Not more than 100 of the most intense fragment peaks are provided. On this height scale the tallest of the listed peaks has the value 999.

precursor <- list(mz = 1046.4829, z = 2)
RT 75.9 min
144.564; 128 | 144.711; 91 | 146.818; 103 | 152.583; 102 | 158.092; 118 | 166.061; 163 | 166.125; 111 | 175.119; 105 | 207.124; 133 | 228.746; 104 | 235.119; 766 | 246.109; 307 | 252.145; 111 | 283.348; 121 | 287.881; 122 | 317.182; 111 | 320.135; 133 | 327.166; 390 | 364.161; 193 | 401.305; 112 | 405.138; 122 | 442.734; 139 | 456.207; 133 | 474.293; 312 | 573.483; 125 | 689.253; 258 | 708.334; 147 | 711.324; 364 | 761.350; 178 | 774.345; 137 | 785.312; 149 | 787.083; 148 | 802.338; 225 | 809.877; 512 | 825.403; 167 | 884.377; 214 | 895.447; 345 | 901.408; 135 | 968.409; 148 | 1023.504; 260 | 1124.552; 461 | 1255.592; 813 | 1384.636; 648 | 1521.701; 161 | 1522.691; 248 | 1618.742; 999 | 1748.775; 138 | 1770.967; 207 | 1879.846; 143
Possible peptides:
#1 SGTVEPHEMTQAINAMGYR (confident)
Monoisotopic mass: 2090.9514 Da; Explained intensity: 64%; Bonds covered: 10 of 18; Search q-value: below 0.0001; Observed mass: 2090.951 Da; Stretches of unproven order: S1-T3, V4-E5, A12-I13, N14-Y18
Fragment assignments: y1 175.119; y6 711.324; y8 895.447; y9 1023.504; y10 1124.552; y11 1255.592; y12 1384.636; y13 1521.701; y13^2 761.350; y14 1618.742; y14^2 809.877; b3 246.109; b7 708.334; b9 968.409; y1-NH3 158.092; b4-H2O 327.166; b5-H2O 456.207; internal PH-CO 207.124; internal PH 235.119; internal EPH 364.161; y13 13C 1522.691

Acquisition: The sample originates from Dicentrarchus labrax. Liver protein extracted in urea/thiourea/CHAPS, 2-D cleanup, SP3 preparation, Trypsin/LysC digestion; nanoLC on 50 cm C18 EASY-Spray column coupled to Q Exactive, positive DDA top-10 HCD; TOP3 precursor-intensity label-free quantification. Sample conditions: material: liver; time: 85 days of feeding. Protease used: trypsin. Instrument = Q Exactive.